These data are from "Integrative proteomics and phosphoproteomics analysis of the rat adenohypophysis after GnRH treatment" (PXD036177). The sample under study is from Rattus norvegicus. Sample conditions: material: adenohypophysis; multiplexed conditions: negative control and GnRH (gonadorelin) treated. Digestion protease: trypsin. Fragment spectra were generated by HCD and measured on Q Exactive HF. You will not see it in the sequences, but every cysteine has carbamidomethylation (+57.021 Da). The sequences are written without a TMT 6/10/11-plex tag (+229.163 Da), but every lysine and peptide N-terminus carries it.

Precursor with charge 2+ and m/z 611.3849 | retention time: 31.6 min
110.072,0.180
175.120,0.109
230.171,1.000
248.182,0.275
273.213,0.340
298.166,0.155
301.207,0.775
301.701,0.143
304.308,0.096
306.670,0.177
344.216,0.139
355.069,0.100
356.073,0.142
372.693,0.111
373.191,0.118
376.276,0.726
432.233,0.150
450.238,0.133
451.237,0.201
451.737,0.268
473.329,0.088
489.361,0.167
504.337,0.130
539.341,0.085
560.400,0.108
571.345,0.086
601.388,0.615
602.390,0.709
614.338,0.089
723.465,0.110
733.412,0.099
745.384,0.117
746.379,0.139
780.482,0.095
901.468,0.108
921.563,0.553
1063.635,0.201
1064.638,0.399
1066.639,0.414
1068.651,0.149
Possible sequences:
  APTYALK (confidence 98%)
Share of listed intensity explained: 40%; Backbone bonds with an ion: 5 of 6; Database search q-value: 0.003; Species: Rattus norvegicus; Measured neutral mass: 1220.755 Da; Residues the ladder does not order: P2-T3
Fragment ions: y1 (376.28), y2 (489.36), y3 (560.40), y4 (723.47), y6 (921.56), b1 (301.21), b5 (733.41), a1 (273.21), cleaved tag (230.17)